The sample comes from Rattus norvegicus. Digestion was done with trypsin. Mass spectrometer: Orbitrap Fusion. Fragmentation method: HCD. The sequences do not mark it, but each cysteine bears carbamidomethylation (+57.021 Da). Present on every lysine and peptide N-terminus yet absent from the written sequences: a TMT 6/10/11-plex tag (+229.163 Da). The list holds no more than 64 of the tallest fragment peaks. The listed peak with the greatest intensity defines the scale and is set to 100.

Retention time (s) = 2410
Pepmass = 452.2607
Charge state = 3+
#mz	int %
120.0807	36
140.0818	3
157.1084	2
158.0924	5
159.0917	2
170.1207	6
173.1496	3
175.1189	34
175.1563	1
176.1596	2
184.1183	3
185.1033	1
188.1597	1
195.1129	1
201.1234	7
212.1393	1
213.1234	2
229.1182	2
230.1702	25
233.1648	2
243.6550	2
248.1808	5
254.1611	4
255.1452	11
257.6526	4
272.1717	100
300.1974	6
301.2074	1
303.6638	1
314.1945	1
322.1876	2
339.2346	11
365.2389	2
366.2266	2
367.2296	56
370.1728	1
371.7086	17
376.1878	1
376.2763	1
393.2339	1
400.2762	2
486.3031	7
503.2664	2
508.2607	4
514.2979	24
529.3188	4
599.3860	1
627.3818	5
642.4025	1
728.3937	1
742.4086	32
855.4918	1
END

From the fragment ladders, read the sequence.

Neutral precursor mass: 1353.760 Da, from m/z 452.2607 at charge 3+.

y ladder from the C-terminus, baseline water + proton = 19.018:
y1 175.1189: +156.1011 = R
y2 272.1717: +97.0528 = P
y? 728.3937: +456.2220 = residues not identified by this step
What remains between the final y ion and the whole peptide (MH+)? 626.37 = residues not identified by this step

Series: b; read from: N-terminus; start: a proton (1.007):
b1 367.2296: +366.2223 = H with the terminal +229.16
b2 514.2979: +147.0683 = F
b3 627.3818: +113.0839 = L/I
b4 742.4086: +115.0268 = D
b5 855.4918: +113.0832 = L/I

Between the cleavages of b 855.4918 and y 272.1717, by the precursor mass: 228.11 = a mass that would fit D + L/I, or E + V, or M + P

Sequence with mass gaps: HFLDL[228.11 Da]PR. Mass does not tell L from I, so L stands for either.

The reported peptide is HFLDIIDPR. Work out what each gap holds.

228.11: ID, 228.111 by calculation
Its calculated mass is 1353.761 Da, and the precursor gives 1353.760.

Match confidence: almost certain
Matched peaks: 120.0807: F immonium; 157.1084: y(1)-H2O; 158.0924: y(1)-NH3; 175.1189: y(1); 184.1183: b(1)^2; 201.1234: internal LD-CO; 229.1182: internal LD; 230.1702: whole tag; 254.1611: y(2)-H2O; 255.1452: y(2)-NH3; 257.6526: b(2)^2; 272.1717: y(2); 314.1945: b(3)^2; 339.2346: a(1); 367.2296: b(1); 370.1728: y(3)-NH3; 371.7086: b(4)^2; 376.1878: internal FLD; 486.3031: a(2); 514.2979: b(2); 599.3860: a(3); 627.3818: b(3); 728.3937: y(6); 742.4086: b(4); 855.4918: b(5)